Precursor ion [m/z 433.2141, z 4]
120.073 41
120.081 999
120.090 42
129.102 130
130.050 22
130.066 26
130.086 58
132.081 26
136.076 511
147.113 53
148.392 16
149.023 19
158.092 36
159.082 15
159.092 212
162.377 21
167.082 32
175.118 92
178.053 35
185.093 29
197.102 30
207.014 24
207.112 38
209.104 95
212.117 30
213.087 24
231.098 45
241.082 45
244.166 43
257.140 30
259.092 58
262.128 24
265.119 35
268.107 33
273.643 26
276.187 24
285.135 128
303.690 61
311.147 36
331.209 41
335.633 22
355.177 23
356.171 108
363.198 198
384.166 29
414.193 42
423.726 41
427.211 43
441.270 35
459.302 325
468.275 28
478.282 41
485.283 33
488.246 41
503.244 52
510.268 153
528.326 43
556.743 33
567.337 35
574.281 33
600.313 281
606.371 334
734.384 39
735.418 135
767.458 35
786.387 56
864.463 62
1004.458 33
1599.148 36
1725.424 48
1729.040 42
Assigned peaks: 120.081 is F immonium | 136.076 is Y immonium | 606.371 is y5+ | 459.302 is y4+ | 735.418 is y6+ | 129.102 is y1-H2O+ | 285.135 is int(FH) | 356.171 is int(FHA) | 209.104 is int(HA) | 864.463 is y7+ | 303.690 is y5++ | 259.092 is int(EE) | 130.086 is y1-NH3+ | 147.113 is y1+ | 503.244 is b4+ | 231.098 is int(EE-CO) | 241.082 is int(EE-H2O) | 427.211 is int(FHAA) | 414.193 is b3-H2O+ | 488.246 is y8-H2O++ | 423.726 is y7-H2O++ | 574.281 is b5+ | 257.140 is int(FH-CO)
Call: FFHAAYEEEFGRVK
Estimated confidence: fairly confident, 95%
Could also be: n/a
Molecular formula: C82H112N20O22 | Precursor mass error: +0.7 ppm | Explained intensity: 60% | Bonds covered: 7 of 13 | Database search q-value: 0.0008 | Organism: Salmo salar | Measured neutral mass: 1728.827 Da

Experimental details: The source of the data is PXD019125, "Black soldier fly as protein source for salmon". Sample: Salmo salar. Sample conditions: material: skin mucus; time: 7 weeks of feeding. Protein cleavage by trypsin. MS2 spectra: HCD, acquired on Q Exactive.